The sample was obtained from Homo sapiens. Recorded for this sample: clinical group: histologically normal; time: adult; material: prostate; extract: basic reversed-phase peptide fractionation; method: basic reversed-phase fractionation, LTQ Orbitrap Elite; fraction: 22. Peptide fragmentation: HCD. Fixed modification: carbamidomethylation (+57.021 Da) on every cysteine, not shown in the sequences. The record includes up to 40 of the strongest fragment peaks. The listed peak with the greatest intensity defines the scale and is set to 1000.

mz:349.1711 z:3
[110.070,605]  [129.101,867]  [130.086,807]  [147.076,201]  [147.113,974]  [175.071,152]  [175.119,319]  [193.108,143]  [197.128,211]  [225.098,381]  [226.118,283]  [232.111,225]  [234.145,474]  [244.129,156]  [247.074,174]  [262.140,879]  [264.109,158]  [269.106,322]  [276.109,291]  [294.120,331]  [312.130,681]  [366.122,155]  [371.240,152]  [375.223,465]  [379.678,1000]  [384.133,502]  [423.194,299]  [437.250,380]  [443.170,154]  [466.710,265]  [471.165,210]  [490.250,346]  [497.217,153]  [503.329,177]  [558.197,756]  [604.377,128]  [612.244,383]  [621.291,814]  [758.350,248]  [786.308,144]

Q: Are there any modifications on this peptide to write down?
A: None to report.

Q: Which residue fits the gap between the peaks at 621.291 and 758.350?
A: It works out to 137.059, which fits histidine (H) (residue mass 137.059).

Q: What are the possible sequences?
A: {"ISSHMDIDK": 0.99}

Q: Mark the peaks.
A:
147.113 y1
262.140 y2
375.223 y3
490.250 y4
621.291 y5
758.350 y6
379.678 y6²⁺
423.194 y7²⁺
466.710 y8²⁺
129.101 y1-H2O
130.086 y1-NH3
244.129 y2-H2O
147.076 int(SS-CO)
175.071 int(SS)
225.098 int(SH)
247.074 int(MD)
269.106 int(HM)
294.120 int(SSH-H2O)
312.130 int(SSH)
384.133 int(HMD)
443.170 int(SSHM)
471.165 int(SHMD)
497.217 int(HMDI)
110.070 imm. H

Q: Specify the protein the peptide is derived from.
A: Aldehyde dehydrogenase 1A1 (ALDH1A1, P00352), residues 233 to 241.

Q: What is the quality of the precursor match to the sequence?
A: Error +0.5 ppm vs. calculated m/z 349.1709.